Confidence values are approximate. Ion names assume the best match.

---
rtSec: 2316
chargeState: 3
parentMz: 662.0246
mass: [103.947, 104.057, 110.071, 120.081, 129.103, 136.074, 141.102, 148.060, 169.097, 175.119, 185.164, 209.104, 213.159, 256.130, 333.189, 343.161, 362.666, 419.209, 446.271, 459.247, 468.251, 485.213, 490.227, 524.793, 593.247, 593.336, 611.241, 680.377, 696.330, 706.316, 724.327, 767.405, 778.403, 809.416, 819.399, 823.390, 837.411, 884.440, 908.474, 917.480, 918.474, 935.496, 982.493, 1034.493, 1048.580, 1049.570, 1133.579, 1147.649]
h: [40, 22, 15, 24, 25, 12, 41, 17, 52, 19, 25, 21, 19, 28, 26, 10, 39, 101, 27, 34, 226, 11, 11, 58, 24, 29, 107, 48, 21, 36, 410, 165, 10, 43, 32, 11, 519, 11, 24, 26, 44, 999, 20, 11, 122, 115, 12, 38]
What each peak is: 175.119 (y1), 333.189 (y3), 446.271 (y4), 593.336 (y5), 680.377 (y6), 767.405 (y7), 935.496 (y9), 468.251 (y9++), 1048.580 (y10), 524.793 (y10++), 1147.649 (y11), 209.104 (b2), 611.241 (b6), 724.327 (b7), 362.666 (b7++), 837.411 (b8), 419.209 (b8++), 1049.570 (b10), 917.480 (y9-H2O), 459.247 (y9-H2O++), 706.316 (b7-H2O), 819.399 (b8-H2O), 918.474 (b9-H2O), 696.330 (a7), 809.416 (a8), 141.102 (int PA-CO), 169.097 (int PA), 185.164 (int LV-CO), 213.159 (int LV), 256.130 (int PAS), 343.161 (int PASS), 490.227 (int PASSF), 110.071 (immonium H), 120.081 (immonium F)
Rank 1: HATADDLLVLPASSFIGTR (almost certain)
PTMs: none; Chemical formula: C88H142N24O28; Precursor mass error: +4.7 ppm; Matched intensity: 93%; Bonds covered: 12 of 18; Protein: Lipolytic protein G-D-S-L family (Celly_1046, F0RES0); Precursor neutral mass: 1983.052 Da

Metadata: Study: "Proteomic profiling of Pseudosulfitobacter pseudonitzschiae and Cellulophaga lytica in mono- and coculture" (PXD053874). Species listed for the study: Cellulophaga lytica and Pseudosulfitobacter pseudonitzschiae. Conditions of this sample: material: cells from agar colonies; medium: RMAR agar (1.2% agar). Digestion of the proteins employed trypsin. Spectra from Orbitrap Exploris 480, fragmentation method HCD.